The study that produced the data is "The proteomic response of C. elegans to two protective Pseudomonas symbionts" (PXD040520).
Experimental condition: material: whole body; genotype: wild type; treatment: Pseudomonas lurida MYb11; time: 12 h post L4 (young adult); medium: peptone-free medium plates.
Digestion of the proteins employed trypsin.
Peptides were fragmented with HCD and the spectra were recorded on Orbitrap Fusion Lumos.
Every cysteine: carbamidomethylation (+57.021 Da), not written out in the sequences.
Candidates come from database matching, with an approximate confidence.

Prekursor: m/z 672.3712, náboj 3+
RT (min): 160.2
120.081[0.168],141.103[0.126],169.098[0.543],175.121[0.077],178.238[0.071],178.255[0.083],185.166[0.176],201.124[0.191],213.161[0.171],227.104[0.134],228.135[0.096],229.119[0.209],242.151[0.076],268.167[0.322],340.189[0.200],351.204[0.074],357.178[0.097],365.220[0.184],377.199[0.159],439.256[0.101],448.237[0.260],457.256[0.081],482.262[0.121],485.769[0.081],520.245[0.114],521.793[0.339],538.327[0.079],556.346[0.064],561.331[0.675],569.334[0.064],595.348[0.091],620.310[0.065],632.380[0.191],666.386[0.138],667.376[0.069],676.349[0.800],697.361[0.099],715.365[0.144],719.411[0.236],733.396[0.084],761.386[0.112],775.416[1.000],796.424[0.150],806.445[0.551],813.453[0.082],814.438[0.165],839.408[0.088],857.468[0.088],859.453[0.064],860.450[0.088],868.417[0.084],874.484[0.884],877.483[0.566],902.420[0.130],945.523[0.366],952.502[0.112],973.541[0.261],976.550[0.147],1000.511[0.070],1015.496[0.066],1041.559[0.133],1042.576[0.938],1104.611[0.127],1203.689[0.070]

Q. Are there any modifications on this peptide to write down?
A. The answer is no.

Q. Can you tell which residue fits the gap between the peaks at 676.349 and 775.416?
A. The peaks are 99.067 apart, matching valine (V) with residue mass 99.068.

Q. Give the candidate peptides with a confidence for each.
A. VILQDFTGVPAVVDLAAMR
Chance of being right: 99%

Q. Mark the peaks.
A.
mz,ion
120.081,immonium F
141.103,internal PA-CO
169.098,internal PA
175.121,y1
185.166,a2
213.161,b2
242.151,internal LQ
268.167,internal VPA
357.178,internal LQD
377.199,y3
448.237,y4
482.262,internal PAVVD
521.793,y10++
569.334,b5
595.348,internal PAVVDL
676.349,y6
775.416,y7
857.468,y8-NH3
945.523,y9
973.541,b9
1042.576,y10
Likely also present: EVFPELVVGAVASSAPVFAK [z=3] - b2 229.119, y3 365.220, y6 632.380, y7 719.411, y8 806.445, b7 814.438, y9 877.483, y10 976.550, y12 1104.611